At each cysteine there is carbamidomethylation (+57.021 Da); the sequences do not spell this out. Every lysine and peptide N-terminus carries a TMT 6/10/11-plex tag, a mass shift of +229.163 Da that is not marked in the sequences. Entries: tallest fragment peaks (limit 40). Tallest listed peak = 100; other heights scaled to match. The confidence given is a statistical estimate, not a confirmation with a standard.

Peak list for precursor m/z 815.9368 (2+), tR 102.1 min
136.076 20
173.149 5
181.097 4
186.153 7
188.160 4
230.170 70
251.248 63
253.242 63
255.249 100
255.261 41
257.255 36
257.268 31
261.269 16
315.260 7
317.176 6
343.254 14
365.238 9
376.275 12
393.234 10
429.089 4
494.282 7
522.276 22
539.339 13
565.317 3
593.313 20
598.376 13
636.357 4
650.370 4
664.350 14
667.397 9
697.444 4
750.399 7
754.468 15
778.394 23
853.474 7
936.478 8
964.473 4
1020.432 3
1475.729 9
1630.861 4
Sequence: YEAANWQYK (prob. 0.99)
Precursor mass error: +2.1 ppm; Bonds covered: 8 of 8; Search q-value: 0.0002; Taxon: Cyprinodon variegatus; Precursor neutral mass: 1629.859 Da
Fragment assignments:
* 376.275 = y1
* 539.339 = y2
* 667.397 = y3
* 853.474 = y4
* 393.234 = b1
* 522.276 = b2
* 593.313 = b3
* 664.350 = b4
* 778.394 = b5
* 964.473 = b6
* 650.370 = y3-NH3
* 365.238 = a1
* 494.282 = a2
* 565.317 = a3
* 636.357 = a4
* 750.399 = a5
* 936.478 = a6
* 1630.861 = p
* 136.076 = immonium Y
* 230.170 = whole tag

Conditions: Taxonomy: Cyprinodon variegatus. The sample: run type: fraction series; material: liver; sex: male; TMT mix: 5 ethinyl estradiol 100 ng/L pools and 5 solvent control (DMSO) pools; time: 7 days exposure. The peptides result from digestion with trypsin. Spectrometer: LTQ Orbitrap Elite.